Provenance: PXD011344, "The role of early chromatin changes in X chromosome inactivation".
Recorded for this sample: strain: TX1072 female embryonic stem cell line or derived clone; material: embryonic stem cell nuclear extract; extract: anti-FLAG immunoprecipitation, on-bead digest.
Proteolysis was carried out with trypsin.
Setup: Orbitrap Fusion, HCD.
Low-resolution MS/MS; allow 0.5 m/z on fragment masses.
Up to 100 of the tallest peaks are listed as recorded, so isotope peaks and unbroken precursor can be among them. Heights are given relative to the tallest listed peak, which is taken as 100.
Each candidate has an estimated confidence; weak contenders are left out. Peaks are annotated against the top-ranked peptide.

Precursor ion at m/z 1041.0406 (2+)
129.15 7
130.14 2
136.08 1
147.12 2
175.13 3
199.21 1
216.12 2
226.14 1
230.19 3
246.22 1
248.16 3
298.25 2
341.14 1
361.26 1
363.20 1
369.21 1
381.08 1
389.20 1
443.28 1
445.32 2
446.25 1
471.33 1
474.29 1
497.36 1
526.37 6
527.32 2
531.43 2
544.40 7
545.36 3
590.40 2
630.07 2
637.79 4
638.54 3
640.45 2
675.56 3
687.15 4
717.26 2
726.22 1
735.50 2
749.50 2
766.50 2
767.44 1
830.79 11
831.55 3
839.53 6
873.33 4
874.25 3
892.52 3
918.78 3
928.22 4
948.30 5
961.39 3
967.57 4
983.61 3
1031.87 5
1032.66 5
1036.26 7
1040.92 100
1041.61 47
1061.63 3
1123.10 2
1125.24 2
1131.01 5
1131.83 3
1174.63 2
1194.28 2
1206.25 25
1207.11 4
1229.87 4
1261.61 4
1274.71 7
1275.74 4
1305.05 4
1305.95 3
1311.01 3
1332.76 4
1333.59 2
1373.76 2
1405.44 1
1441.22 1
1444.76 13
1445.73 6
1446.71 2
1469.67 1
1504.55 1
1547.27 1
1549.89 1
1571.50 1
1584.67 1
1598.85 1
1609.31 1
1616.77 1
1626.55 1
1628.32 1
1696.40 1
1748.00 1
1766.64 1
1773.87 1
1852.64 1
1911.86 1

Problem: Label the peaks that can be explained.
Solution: 175.13 y_1 | 199.21 a_2 | 298.25 b_3 | 341.14 a_4 | 369.21 b_4 | 389.20 y_3 | 497.36 b_5 | 531.43 y_9^2 | 640.45 b_12^2 | 735.50 y_13^2 | 749.50 b_7 | 892.52 y_16^2 | 928.22 y_17^2 | 1031.87 p-18^2 | 1061.63 y_9 | 1174.63 y_10 | 1261.61 y_11 | 1332.76 y_12 | 1333.59 y_12 isotope | 1469.67 y_13 | 1773.87 b_17-18

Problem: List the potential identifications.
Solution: IIAAKDHASIQMNVAEVDR
Assignment confidence: 0.99

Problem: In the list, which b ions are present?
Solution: b3, b4, b5, b7 and b12.

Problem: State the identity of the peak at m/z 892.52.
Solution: The signal at m/z 892.52 is annotated y_16^2: the last 16 residues (AKDHASIQMNVAEVDR), charge 2+.

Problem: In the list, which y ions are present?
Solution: y1, y3, y9, y10, y11, y12, y13, y16 and y17.